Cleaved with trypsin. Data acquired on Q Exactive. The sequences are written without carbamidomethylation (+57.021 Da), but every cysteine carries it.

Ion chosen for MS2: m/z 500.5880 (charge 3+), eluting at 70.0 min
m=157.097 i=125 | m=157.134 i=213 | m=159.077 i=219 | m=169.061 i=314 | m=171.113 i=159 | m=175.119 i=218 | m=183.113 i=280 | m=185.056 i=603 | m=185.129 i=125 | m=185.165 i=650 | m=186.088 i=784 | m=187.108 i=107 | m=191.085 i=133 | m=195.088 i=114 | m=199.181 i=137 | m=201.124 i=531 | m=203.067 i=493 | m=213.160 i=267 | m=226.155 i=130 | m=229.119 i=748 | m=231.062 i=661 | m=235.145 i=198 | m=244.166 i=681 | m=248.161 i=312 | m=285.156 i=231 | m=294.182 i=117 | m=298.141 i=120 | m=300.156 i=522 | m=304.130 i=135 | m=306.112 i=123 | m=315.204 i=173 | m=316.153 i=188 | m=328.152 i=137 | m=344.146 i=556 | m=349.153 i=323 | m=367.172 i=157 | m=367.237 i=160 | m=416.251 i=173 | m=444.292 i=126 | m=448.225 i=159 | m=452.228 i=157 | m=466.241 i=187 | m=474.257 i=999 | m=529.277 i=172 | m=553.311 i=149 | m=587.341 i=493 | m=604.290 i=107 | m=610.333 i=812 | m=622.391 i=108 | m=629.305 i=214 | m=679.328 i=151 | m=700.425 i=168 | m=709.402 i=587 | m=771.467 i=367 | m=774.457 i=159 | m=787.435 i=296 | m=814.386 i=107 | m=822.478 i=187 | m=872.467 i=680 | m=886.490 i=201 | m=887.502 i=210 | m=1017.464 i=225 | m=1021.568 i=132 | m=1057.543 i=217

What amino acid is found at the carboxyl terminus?
Lysine (K).

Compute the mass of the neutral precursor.
From (m/z − 1.00728) × 3 we get 1498.742 Da.

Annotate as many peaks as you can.
244.17,y2
315.20,y3
416.25,y4
553.31,y5
610.33,y6
709.40,y7
872.47,y8
1057.54,y10
529.28,y10^2
231.06,b2
344.15,b3
226.16,y2-18
203.07,a2
316.15,a3
285.16,internal VGQ
349.15,internal GQY
367.17,internal GHTA

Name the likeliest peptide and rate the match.
#1 DDLVGQYVGHTAPK: 99%

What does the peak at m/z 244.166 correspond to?
For m/z 244.166, the assignment is y2: the last 2 residues (PK), charge 1+.

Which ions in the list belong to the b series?
b2 and b3.